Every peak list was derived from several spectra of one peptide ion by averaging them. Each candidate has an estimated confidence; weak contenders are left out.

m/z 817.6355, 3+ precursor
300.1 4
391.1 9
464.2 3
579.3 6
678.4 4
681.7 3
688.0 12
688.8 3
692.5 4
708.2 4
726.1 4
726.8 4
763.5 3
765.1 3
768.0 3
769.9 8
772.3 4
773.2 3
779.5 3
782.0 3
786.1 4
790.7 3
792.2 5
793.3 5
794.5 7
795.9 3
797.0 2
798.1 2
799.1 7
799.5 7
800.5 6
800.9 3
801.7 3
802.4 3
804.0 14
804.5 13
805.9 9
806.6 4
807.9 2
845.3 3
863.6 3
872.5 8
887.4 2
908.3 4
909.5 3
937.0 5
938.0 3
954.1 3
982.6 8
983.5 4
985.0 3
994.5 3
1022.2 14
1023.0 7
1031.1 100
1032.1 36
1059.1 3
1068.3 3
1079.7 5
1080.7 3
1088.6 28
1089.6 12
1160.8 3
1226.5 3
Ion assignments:
464.2: y3+
579.3: y4+
793.3: y6+
908.3: y7+
1068.3: y8+
1226.5: y10+
726.8: y12++
804.0: y14++
872.5: y15++
954.1: y16++
982.6: y17++
1031.1: y18++
688.0: y18+++
1088.6: y19++
391.1: b3+
708.2: b6+
845.3: b7+
692.5: b13++
772.3: b14++
887.4: b16++
937.0: b17++
994.5: b18++
1059.1: b19++
1022.2: y18-H2O++
Putative IDs:
1. DC(cam)DPGYHPGPEGTC(cam)DDVDEC(cam)R, 99%
Modifications: carbamidomethylation on C2, carbamidomethylation on C14 and carbamidomethylation on C20
Theoretical neutral mass: 2449.8845 Da
Cleavages seen: 15 of 20
Order not shown by the fragments: D1-C2, P8-G9, P10-E11, G12-T13, C20-R21

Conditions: This one is from Rattus norvegicus. Spectra were acquired by CID fragmentation. Fragments were measured at unit resolution, so match them within 0.5 m/z.